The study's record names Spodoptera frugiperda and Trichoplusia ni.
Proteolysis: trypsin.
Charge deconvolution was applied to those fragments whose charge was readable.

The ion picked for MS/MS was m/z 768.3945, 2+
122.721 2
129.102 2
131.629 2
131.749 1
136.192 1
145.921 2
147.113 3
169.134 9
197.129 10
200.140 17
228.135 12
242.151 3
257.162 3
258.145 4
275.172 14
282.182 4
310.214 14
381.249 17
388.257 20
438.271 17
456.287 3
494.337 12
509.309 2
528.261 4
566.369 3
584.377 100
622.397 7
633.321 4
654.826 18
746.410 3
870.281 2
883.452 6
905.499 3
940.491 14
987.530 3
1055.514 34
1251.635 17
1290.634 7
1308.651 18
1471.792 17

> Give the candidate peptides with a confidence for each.
NLGPVN[Deamidated]GHLTGEQAK
Assignment confidence: 0.95
Other possibilities: none close

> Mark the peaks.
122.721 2 unassigned
129.102 2 y1-H2O
131.629 2 unassigned
131.749 1 unassigned
136.192 1 unassigned
145.921 2 unassigned
147.113 3 y1
169.134 9 unassigned
197.129 10 unassigned
200.140 17 a2
228.135 12 b2
242.151 3 unassigned
257.162 3 a3
258.145 4 unassigned
275.172 14 unassigned
282.182 4 unassigned
310.214 14 unassigned
381.249 17 unassigned
388.257 20 unassigned
438.271 17 unassigned
456.287 3 unassigned
494.337 12 unassigned
509.309 2 unassigned
528.261 4 y10^2+
566.369 3 unassigned
584.377 100 unassigned
622.397 7 unassigned
633.321 4 y6
654.826 18 y13^2+
746.410 3 y7
870.281 2 unassigned
883.452 6 y8
905.499 3 unassigned
940.491 14 y9
987.530 3 unassigned
1055.514 34 y10
1251.635 17 y12
1290.634 7 y13-H2O
1308.651 18 y13
1471.792 17 unassigned

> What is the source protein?
Intersectin-2-like isoform X1 (LOC118280928, A0A9R0E0C9, Spodoptera frugiperda), residues 22 to 36; the same sequence is also encoded elsewhere (other genes: 2).